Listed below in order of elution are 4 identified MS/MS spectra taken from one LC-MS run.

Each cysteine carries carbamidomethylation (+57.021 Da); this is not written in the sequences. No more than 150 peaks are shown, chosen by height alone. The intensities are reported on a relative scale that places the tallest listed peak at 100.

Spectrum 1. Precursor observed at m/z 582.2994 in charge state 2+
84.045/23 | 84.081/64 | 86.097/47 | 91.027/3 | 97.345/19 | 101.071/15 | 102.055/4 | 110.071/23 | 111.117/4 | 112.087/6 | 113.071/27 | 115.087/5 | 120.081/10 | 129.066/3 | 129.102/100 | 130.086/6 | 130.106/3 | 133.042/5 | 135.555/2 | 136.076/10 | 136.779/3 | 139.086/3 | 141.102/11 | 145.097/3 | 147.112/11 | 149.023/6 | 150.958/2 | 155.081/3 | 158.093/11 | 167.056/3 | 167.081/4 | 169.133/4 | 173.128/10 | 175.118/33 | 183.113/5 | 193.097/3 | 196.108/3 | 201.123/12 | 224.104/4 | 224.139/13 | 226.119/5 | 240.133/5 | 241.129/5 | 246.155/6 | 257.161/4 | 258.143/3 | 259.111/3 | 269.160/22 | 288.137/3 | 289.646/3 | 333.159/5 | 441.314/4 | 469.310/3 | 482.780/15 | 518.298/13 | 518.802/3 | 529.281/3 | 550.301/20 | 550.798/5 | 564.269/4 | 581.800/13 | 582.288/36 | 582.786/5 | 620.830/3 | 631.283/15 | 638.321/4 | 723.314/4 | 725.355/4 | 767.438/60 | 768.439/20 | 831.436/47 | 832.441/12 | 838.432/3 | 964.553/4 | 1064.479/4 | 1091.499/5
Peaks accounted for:
| m/z | ion |
|---|---|
| 175.118 | y1 +R |
| 257.161 | b3 +KGA |
| 469.310 | b5 +VL |
| 158.093 | y1-NH3 |
| 631.283 | y5-CH4SO |
| 240.133 | b3-NH3 |
| 550.301 | precursor-CH4SO++ |
| 84.045 | E-H2O immonium |
| 84.081 | K-NH3 immonium |
| 86.097 | L/I immonium |
| 102.055 | E immonium |
| 112.087 | R-NH3 immonium |
| 550.798 | precursor-CH4SO++ 13C |
ID: KGAVLPEM[Oxidation]M[Oxidation]R - 90%
PTMs: oxidation on M8 and oxidation on M9
Theoretical neutral mass: 1162.5839 Da

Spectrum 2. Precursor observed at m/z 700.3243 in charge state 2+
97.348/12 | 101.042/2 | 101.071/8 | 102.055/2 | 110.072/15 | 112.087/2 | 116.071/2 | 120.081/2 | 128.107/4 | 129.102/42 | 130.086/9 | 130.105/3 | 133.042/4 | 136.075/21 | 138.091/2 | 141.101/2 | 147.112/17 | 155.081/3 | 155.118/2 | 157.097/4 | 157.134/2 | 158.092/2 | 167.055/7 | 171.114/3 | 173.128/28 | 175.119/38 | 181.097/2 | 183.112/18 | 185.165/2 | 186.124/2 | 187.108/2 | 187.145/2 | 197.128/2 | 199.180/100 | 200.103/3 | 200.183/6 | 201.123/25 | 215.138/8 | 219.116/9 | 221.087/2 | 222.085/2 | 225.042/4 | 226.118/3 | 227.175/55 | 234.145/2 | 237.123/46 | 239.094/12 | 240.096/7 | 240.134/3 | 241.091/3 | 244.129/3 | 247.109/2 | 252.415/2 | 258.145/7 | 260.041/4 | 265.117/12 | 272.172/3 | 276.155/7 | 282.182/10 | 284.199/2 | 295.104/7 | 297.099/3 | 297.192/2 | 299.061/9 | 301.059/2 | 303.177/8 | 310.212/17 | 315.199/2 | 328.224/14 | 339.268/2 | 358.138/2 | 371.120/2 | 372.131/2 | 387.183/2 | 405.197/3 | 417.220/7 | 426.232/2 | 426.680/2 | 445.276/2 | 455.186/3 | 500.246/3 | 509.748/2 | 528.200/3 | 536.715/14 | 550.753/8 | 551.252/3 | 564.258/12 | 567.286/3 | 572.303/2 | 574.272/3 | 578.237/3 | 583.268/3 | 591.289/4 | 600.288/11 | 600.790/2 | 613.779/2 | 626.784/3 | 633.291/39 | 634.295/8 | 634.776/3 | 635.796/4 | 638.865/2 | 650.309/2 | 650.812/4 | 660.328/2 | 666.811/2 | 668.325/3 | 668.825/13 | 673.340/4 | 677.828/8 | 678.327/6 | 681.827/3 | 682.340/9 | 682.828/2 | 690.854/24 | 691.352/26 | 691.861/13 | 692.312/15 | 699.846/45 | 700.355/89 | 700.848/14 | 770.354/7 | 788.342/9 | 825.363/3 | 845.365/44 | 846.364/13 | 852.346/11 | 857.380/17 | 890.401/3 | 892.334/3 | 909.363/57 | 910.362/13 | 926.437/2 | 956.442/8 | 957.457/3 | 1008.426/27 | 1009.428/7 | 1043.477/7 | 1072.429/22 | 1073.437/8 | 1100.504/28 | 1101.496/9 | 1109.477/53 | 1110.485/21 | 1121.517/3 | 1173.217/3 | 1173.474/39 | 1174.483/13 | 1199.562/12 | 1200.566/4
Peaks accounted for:
| m/z | ion |
|---|---|
| 175.119 | y1 +R |
| 303.177 | y2 +Q |
| 417.220 | y3 +N |
| 564.258 | y4 +M[Oxidation] |
| 692.312 | y5 +Q |
| 852.346 | y6 +C |
| 426.680 | y6++ |
| 909.363 | y7 +G |
| 455.186 | y7++ |
| 1072.429 | y8 +Y |
| 536.715 | y8++ |
| 1173.474 | y9 +T |
| 227.175 | b2 +II |
| 328.224 | b3 +T |
| 158.092 | y1-NH3 |
| 788.342 | y6-CH4SO |
| 845.365 | y7-CH4SO |
| 892.334 | y7-NH3 |
| 1008.426 | y8-CH4SO |
| 528.200 | y8-NH3++ |
| 1109.477 | y9-CH4SO |
| 578.237 | y9-H2O++ |
| 634.776 | y10-H2O++ |
| 310.212 | b3-H2O |
| 199.180 | a2 |
| 668.325 | precursor-CH4SO++ |
| 101.071 | Q immonium |
| 112.087 | R-NH3 immonium |
| 133.042 | C(cam) immonium |
| 136.075 | Y immonium |
| 200.183 | a2 13C |
| 846.364 | y7-CH4SO 13C |
| 910.362 | y7 13C |
| 1009.428 | y8-CH4SO 13C |
| 1073.437 | y8 13C |
| 1110.485 | y9-CH4SO 13C |
| 1174.483 | y9 13C |
ID: IITYGCQM[Oxidation]NQR - 99%
PTMs: oxidation on M8
Theoretical neutral mass: 1398.6384 Da

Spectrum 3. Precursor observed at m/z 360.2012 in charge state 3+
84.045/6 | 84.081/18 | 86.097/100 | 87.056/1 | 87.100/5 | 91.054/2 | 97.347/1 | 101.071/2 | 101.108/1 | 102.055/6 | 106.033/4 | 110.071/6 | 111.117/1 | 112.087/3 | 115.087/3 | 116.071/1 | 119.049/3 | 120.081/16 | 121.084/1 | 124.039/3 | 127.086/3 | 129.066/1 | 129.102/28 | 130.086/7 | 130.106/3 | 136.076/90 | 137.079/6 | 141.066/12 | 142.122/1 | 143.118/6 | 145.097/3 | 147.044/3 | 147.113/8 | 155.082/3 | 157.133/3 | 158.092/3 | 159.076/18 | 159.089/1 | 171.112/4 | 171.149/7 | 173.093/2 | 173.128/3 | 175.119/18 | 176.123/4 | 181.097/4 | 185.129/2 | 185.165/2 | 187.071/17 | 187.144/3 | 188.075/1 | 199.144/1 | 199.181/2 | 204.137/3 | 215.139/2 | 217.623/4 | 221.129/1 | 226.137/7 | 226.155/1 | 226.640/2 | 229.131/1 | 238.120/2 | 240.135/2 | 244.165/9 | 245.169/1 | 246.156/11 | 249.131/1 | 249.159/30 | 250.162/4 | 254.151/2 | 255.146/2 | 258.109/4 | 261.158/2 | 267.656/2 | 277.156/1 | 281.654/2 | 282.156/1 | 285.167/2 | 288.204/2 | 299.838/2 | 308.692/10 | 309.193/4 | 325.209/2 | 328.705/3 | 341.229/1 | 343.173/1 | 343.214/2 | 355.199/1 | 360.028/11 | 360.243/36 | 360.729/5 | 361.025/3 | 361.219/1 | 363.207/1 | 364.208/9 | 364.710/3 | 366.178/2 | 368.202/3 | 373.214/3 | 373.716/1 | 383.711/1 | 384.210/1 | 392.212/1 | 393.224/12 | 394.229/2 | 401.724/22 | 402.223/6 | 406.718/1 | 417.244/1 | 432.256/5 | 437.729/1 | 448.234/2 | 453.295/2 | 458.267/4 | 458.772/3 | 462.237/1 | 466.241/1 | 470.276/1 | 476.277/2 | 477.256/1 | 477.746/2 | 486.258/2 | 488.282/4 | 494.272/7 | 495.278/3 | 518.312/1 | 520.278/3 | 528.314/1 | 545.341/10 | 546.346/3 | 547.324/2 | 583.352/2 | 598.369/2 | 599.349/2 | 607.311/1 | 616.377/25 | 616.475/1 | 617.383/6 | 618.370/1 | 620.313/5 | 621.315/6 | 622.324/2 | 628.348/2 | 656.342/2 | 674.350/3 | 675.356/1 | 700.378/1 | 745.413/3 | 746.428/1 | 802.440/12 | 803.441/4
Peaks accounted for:
| m/z | ion |
|---|---|
| 147.113 | y1 +K |
| 432.256 | y3 +RE |
| 545.341 | y4 +L |
| 616.377 | y5 +A |
| 308.692 | y5++ |
| 745.413 | y6 +E |
| 373.214 | y6++ |
| 802.440 | y7 +G |
| 401.724 | y7++ |
| 458.267 | y8++ +I |
| 277.156 | b2 +YI |
| 129.102 | y1-H2O |
| 130.086 | y1-NH3 |
| 528.314 | y4-NH3 |
| 598.369 | y5-H2O |
| 599.349 | y5-NH3 |
| 364.208 | y6-H2O++ |
| 249.159 | a2 |
| 143.118 | internal IG-CO |
| 157.133 | internal AL-CO |
| 159.076 | internal GE-CO |
| 171.112 | internal IG |
| 185.129 | internal AL |
| 187.071 | internal GE |
| 258.109 | internal GEA |
| 341.229 | internal ALR |
| 84.045 | E-H2O immonium |
| 84.081 | K-NH3 immonium |
| 86.097 | L/I immonium |
| 101.108 | K immonium |
| 102.055 | E immonium |
| 112.087 | R-NH3 immonium |
| 136.076 | Y immonium |
| 87.100 | L/I immonium 13C |
| 130.106 | y1-H2O 13C |
| 137.079 | Y immonium 13C |
| 188.075 | internal GE 13C |
| 250.162 | a2 13C |
| 309.193 | y5++ 13C |
| 364.710 | y6-H2O++ 13C |
| 373.716 | y6++ 13C |
| 402.223 | y7++ 13C |
| 458.772 | y8++ 13C |
| 546.346 | y4 13C |
| 617.383 | y5 13C |
| 803.441 | y7 13C |
ID: YIGEALREK - 99%
PTMs: none
Theoretical neutral mass: 1077.5819 Da

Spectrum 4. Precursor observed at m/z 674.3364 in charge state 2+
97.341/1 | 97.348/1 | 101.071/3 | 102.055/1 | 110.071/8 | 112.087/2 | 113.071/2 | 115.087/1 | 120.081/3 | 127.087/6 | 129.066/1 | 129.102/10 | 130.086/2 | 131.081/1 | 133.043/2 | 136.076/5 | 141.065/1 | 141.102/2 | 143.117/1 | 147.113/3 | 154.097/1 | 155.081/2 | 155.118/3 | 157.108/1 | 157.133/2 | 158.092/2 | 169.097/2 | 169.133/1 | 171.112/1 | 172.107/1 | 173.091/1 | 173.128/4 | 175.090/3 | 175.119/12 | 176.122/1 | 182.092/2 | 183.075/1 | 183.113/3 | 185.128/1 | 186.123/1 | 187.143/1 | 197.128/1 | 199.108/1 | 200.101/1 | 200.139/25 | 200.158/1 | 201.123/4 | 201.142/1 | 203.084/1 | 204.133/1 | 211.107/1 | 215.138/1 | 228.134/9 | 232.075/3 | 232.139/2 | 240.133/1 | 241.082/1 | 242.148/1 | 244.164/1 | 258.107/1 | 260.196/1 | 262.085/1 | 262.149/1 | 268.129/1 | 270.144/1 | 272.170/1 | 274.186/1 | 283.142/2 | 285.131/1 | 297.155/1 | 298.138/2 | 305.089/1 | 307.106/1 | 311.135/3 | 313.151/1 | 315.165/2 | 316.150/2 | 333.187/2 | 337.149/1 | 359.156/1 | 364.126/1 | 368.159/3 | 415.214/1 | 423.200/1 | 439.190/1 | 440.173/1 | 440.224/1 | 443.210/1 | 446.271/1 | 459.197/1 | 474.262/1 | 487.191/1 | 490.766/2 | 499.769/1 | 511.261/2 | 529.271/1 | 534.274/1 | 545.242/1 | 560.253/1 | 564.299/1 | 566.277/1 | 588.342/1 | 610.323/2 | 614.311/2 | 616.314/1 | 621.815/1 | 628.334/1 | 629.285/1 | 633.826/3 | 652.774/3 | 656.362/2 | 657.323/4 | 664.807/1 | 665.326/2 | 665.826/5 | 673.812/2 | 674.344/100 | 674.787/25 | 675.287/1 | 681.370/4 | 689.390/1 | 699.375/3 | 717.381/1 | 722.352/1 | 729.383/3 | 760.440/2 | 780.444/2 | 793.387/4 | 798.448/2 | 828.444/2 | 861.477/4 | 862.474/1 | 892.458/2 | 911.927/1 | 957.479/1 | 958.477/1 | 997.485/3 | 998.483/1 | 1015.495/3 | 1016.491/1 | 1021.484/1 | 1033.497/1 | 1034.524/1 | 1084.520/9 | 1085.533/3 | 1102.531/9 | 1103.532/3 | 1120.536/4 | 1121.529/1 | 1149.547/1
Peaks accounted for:
| m/z | ion |
|---|---|
| 175.119 | y1 +R |
| 333.187 | y3 +SA |
| 446.271 | y4 +I |
| 588.342 | y6 +AA |
| 689.390 | y7 +T |
| 760.440 | y8 +A |
| 861.477 | y9 +T |
| 499.769 | y10++ +H |
| 487.191 | b4 |
| 1015.495 | b10 |
| 1102.531 | b11 +S |
| 157.108 | y1-H2O |
| 158.092 | y1-NH3 |
| 490.766 | y10-H2O++ |
| 564.299 | y11-H2O++ |
| 621.815 | y12-H2O++ |
| 997.485 | b10-H2O |
| 1084.520 | b11-H2O |
| 459.197 | a4 |
| 665.326 | precursor-H2O++ |
| 665.826 | precursor-NH3++ |
| 315.165 | internal ATAA |
| 110.071 | H immonium |
| 112.087 | R-NH3 immonium |
| 120.081 | F immonium |
| 176.122 | y1 13C |
| 862.474 | y9 13C |
| 998.483 | b10-H2O 13C |
| 1016.491 | b10 13C |
| 1103.532 | b11 13C |
ID: SDFHTATAAISAR - 99%
PTMs: none
Theoretical neutral mass: 1346.6579 Da

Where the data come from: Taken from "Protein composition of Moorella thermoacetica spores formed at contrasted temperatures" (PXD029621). Species of origin: Moorella thermoacetica ATCC 39073. Experimental condition: strain: ATCC 39073; material: spores; treatment: sporulation at 55 °C; medium: meat liver agar; extract: total spore protein extract. Proteins were cut into peptides with trypsin. Spectra were recorded on Exactive Plus using HCD fragmentation.